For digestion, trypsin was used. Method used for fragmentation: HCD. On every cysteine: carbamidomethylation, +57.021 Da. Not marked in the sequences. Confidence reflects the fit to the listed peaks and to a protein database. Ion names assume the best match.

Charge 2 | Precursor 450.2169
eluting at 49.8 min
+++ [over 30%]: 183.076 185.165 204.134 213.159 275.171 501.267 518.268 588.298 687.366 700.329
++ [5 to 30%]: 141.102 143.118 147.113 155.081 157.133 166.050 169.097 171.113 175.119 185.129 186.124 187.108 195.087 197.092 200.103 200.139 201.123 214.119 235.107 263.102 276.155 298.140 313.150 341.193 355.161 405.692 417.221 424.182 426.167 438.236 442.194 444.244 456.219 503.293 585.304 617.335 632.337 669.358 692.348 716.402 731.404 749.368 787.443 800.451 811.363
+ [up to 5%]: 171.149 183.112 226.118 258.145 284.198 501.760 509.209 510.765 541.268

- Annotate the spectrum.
  y1 +K 147.11, y2 +G 204.13, y3 +A 275.17, y4 +Y 438.24, y5 +F 585.30, y6 +D 700.33, b2 +AQ 200.10, y2-18 186.12, y2-17 187.11, y3-17 258.15, y7-17 811.36, y7-18^2 405.69, b2-17 183.08, DFY internal 426.17

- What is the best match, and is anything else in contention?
  1) AQDFYAGK (0.99)
Likely co-fragmented peptide: VLVSGPAEK, 2+, precursor 450.26. Ions: b2 213.16, y2 276.16, y4 444.24, y5 501.27, y6 588.30, y7 687.37, y8 800.45